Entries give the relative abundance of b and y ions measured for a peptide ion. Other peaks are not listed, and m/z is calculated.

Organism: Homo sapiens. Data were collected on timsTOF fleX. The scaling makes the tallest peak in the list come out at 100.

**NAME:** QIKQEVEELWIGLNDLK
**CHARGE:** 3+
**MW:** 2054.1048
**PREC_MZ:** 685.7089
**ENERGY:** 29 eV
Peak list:
242.150(14) [b2]
370.245(17) [b3]
375.224(16) [y3]
386.732(25) [y7(2+)]
428.232(16) [b7(2+)]
479.771(14) [y8(2+)]
489.267(20) [y4]
492.753(22) [b8(2+)]
536.313(17) [y9(2+)]
549.295(38) [b9(2+)]
600.835(45) [y10(2+)]
602.351(28) [y5]
627.346(24) [b5]
642.335(45) [b10(2+)]
659.372(100) [y6]
665.356(13) [y11(2+)]
698.877(35) [b11(2+)]
726.414(11) [b6]
727.388(27) [b12(2+)]
772.456(19) [y7]
783.930(20) [b13(2+)]
855.457(11) [b7]
898.465(17) [b15(2+)]
907.488(16) [y15(2+)]
955.007(10) [b16(2+)]
958.536(16) [y8]
984.500(13) [b8]
1071.620(14) [y9]
1097.584(10) [b9]
1200.662(10) [y10]
1283.663(5) [b10]

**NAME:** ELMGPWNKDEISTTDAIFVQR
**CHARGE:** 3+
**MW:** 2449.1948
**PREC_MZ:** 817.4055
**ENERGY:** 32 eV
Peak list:
243.134(47) [b2]
303.178(47) [y2]
402.246(27) [y3]
475.259(57) [y8(2+)]
549.314(100) [y4]
569.299(60) [y10(2+)]
600.771(40) [b10(2+)]
625.841(18) [y11(2+)]
662.398(21) [y5]
700.829(60) [b12(2+)]
714.328(48) [b6]
733.436(38) [y6]
828.371(42) [b7]
848.462(22) [y7]
859.391(33) [b15(2+)]
894.909(35) [b16(2+)]
949.510(32) [y8]
951.451(67) [b17(2+)]
1024.985(55) [b18(2+)]
1039.021(41) [y18(2+)]
1050.558(36) [y9]
1071.493(37) [b9]
1104.541(37) [y19(2+)]
1137.590(15) [y10]
1138.549(42) [b20(2+)]
1200.535(50) [b10]
1313.620(35) [b11]

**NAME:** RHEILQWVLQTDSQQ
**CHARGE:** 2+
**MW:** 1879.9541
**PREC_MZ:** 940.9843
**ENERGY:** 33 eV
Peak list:
362.167(100) [y3]
536.294(87) [b4]
578.242(10) [y5]
649.378(46) [b5]
706.300(66) [y6]
777.437(70) [b6]
819.384(52) [y7]
918.453(22) [y8]
1062.584(42) [b8]
1104.532(22) [y9]
1303.727(57) [b10]

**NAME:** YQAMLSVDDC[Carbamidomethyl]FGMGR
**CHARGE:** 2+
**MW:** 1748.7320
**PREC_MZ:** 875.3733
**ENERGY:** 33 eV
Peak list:
292.129(28) [b2]
363.166(62) [b3]
420.202(70) [y4]
494.207(68) [b4]
607.291(100) [b5]
694.323(84) [b6]
727.301(84) [y6]
793.391(92) [b7]
842.328(86) [y7]
957.355(74) [y8]
1023.445(39) [b9]
1056.424(51) [y9]
1143.456(39) [y10]
1256.540(53) [y11]
1458.617(61) [y13]
1518.606(41) [b13]

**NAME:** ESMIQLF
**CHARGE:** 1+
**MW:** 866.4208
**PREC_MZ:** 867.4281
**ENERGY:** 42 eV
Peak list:
348.122(41) [b3]
407.229(92) [y3]
461.206(25) [b4]
520.313(28) [y4]
589.265(57) [b5]
651.353(58) [y5]
702.349(100) [b6]

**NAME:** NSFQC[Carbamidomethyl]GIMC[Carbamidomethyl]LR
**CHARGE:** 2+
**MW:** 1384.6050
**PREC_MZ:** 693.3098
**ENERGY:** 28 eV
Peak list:
448.234(44) [y3]
477.209(76) [b4]
579.274(54) [y4]
637.240(42) [b5]
692.358(45) [y5]
749.380(58) [y6]
807.345(64) [b7]
909.410(100) [y7]
1037.469(48) [y8]
1184.537(51) [y9]
1211.501(22) [b10]

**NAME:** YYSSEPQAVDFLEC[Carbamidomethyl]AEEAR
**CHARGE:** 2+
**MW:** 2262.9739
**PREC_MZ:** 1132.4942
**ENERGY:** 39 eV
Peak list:
575.278(78) [y5]
630.241(83) [b5]
855.352(88) [b7]
864.352(100) [y7]
926.389(72) [b8]
1025.457(71) [b9]
1124.504(97) [y9]
1239.531(34) [y10]
1409.637(17) [y12]

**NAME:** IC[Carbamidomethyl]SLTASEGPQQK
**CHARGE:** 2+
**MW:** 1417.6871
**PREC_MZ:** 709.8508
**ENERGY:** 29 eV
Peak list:
274.122(80) [b2]
361.154(61) [b3]
474.238(54) [b4]
500.283(71) [y4]
557.304(29) [y5]
575.286(42) [b5]
646.323(50) [b6]
686.347(73) [y6]
773.379(58) [y7]
844.416(64) [y8]
862.398(26) [b8]
919.419(26) [b9]
945.464(100) [y9]
1058.548(23) [y10]
1144.530(26) [b11]
1145.580(72) [y11]